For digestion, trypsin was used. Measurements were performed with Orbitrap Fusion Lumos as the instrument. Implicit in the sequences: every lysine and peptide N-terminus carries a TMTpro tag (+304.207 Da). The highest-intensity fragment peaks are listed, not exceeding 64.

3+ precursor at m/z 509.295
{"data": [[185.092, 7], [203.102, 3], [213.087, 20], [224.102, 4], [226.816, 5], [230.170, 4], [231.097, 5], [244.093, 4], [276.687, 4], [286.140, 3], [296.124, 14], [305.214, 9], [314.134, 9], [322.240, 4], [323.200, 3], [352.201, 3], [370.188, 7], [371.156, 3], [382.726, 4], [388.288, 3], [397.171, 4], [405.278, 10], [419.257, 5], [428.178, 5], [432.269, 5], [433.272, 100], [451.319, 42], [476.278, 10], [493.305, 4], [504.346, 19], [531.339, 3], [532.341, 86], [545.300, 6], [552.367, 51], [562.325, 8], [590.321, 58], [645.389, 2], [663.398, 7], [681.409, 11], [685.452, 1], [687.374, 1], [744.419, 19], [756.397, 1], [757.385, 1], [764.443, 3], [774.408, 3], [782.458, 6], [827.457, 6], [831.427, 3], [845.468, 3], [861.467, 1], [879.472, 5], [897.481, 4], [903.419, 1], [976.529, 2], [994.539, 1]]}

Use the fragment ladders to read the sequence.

The precursor ion at m/z 509.295 carries charge 3+, so its neutral mass is 1524.863 Da.

y series from the C-terminal end, starting value H2O + H+ (19.018):
y1 451.319: +432.301 = K(+304.21)
y2 552.367: +101.048 = T
y3 681.409: +129.042 = E
y4 782.458: +101.049 = T
y5 897.481: +115.023 = D
y6 994.539: +97.058 = P
MH+ minus the last y ion: 531.33 = a gap, perhaps A + R, or L/I + N, or Q + V, after taking off the terminal +304.21

The b ions, taken from the N-terminus, build up from a proton (1.007):
b1 433.272: +432.265 = Q with the terminal +304.21
b2 532.341: +99.069 = V
b4 744.419: +212.078 = a gap, perhaps D + P
b5 845.468: +101.049 = T
MH+ - H2O - last b ion: 662.39 = a gap of unknown composition

The match is QVPDTETK (calculated mass 1524.864 Da).

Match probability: 99%
Peak annotations: 451.32 is y1, 552.37 is y2, 276.69 is y2++, 681.41 is y3, 782.46 is y4, 897.48 is y5, 994.54 is y6, 433.27 is b1, 532.34 is b2, 744.42 is b4, 845.47 is b5, 663.40 is y3-H2O, 764.44 is y4-H2O, 382.73 is y4-H2O++, 879.47 is y5-H2O, 976.53 is y6-H2O, 827.46 is b5-H2O, 405.28 is a1, 504.35 is a2, 185.09 is internal-PD-CO, 203.10 is internal-TE-CO, 213.09 is internal-PD, 231.10 is internal-TE, 296.12 is internal-PDT-H2O, 314.13 is internal-PDT, 305.21 is whole tag